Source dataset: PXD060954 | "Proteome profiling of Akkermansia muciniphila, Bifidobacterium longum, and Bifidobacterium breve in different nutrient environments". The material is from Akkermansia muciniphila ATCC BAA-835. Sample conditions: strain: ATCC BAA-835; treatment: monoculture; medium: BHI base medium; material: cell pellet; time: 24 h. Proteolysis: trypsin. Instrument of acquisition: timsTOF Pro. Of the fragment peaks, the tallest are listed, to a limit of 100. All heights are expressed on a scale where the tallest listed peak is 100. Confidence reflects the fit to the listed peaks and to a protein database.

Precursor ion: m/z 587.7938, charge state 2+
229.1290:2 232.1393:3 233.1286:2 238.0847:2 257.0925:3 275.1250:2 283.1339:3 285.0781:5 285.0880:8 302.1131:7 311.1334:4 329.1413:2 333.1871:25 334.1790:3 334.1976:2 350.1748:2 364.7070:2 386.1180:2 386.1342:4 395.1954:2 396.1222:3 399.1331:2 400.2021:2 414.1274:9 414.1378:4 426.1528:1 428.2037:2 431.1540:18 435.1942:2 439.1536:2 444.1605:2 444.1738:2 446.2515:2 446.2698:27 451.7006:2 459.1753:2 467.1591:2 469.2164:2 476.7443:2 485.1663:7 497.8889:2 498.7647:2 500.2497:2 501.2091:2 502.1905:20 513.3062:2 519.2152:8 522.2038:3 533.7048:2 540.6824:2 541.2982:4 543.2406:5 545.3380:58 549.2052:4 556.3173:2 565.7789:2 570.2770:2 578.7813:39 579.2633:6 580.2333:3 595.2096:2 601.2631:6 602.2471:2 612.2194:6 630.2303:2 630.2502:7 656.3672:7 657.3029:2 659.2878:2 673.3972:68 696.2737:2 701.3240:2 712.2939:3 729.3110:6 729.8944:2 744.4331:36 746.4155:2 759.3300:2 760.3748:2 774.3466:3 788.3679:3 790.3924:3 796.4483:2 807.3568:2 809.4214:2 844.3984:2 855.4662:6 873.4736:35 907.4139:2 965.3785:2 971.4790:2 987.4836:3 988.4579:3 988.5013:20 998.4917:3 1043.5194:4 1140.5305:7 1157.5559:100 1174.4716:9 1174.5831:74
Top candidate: WDEAQVLTGR 99%
Theoretical neutral mass: 1173.5778 Da
Error: -4.1 ppm
Share of listed intensity explained: 55%
Bond coverage: 8 of 9
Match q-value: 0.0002
Source protein: Catalase (Amuc_2070, B2UPA8)
Species: Akkermansia muciniphila
Stretches of unproven order: G9-R10
Ions assigned: y2 232.14; b2 302.11; EAQ-18 internal 311.13; EAQ internal 329.14; y3 333.19; b3 431.15; DEAQ internal 444.17; y4 446.27; b4 502.19; y5 545.34; b5 630.25; y6-17 656.37; y6 673.40; a6 701.32; b6-17 712.29; b6 729.31; y7 744.43; y8-18 855.47; y8 873.47; y9-17 971.48; y9 988.50; parent 1174.58